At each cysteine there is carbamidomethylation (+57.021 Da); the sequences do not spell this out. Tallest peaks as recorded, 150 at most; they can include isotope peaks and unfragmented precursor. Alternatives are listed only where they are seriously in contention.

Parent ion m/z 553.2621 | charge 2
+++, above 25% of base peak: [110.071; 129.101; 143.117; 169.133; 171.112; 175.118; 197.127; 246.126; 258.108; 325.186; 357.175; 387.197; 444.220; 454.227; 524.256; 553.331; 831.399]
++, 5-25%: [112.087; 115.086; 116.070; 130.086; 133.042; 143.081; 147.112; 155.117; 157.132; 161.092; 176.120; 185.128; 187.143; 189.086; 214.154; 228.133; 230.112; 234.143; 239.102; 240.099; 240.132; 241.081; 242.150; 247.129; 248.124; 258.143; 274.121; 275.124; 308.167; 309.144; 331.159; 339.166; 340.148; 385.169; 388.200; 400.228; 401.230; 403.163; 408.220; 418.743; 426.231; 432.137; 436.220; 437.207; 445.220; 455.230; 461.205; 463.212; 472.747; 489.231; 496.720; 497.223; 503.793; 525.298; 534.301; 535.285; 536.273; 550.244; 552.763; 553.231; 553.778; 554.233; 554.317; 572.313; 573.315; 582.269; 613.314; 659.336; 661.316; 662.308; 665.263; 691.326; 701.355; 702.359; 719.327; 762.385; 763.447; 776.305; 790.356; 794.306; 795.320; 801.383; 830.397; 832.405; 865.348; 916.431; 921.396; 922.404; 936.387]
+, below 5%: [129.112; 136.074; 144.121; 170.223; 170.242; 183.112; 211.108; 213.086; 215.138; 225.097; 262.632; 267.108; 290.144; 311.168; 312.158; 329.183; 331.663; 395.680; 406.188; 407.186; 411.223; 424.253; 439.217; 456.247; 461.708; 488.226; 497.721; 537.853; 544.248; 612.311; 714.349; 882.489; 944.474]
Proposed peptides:
1. LAMEHHPDR | 0.99
Modifications: none
Formula: C46H72N16O14S
Calculated monoisotopic mass: 1104.5135 Da
Error: -3.4 ppm
Explained intensity: 21%
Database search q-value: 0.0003
Precursor neutral mass: 1104.510 Da
Order taken from the database: none
Fragment ions:
* 110.071 = imm(H)
* 112.087 = imm(R-NH3)
* 129.112 = imm(R)
* 157.132 = a(2)
* 175.118 = y(1)
* 176.120 = y(1) isotope
* 185.128 = b(2)
* 262.632 = y(4)++
* 290.144 = y(2)
* 331.159 = y(5)++
* 331.663 = y(5)++ isotope
* 387.197 = y(3)
* 388.200 = y(3) isotope
* 395.680 = y(6)++
* 461.205 = y(7)++
* 461.708 = y(7)++ isotope
* 496.720 = y(8)++
* 497.223 = y(8)++ isotope
* 497.721 = y(8)++ 2nd isotope
* 524.256 = y(4)
* 582.269 = b(5)
* 661.316 = y(5)
* 719.327 = b(6)
* 790.356 = y(6)
* 921.396 = y(7)
* 922.404 = y(7) isotope

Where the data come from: Protein digestion was performed with trypsin. Tandem mass spectra were obtained on Orbitrap Exploris 480 by means of HCD fragmentation.